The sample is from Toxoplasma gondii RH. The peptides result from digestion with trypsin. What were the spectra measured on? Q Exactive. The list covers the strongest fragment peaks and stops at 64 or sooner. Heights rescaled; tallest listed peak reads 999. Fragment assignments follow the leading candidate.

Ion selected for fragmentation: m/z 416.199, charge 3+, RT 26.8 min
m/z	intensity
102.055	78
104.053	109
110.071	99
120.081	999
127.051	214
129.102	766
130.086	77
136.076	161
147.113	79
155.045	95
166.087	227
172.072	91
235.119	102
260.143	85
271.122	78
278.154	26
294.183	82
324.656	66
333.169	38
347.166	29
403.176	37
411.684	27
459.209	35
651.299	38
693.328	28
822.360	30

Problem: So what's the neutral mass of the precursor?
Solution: Mass (neutral) 1245.575 Da, computed as (m/z − 1.00728) × 3.

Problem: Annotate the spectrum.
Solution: y1 +F = 166.087, y2 +K = 294.183, b2 +GN = 172.072, b4 +MR = 459.209, b6 +PH = 693.328, b6^2 = 347.166, b7 +E = 822.360, b7^2 = 411.684, b2-NH3 = 155.045, b7-NH3^2 = 403.176, internal PH = 235.119, internal MK = 260.143, imm E = 102.055, imm M = 104.053, imm H = 110.071, imm F = 120.081

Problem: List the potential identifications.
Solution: GNMRPHEMKF (0.99)

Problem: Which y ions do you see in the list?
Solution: y1 and y2.

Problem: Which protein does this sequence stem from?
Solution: Ribosomal protein RPL6 (TGVEG_313390, A0A125YZB5), residues 273 to 282; number of other genes with the same peptide: 1.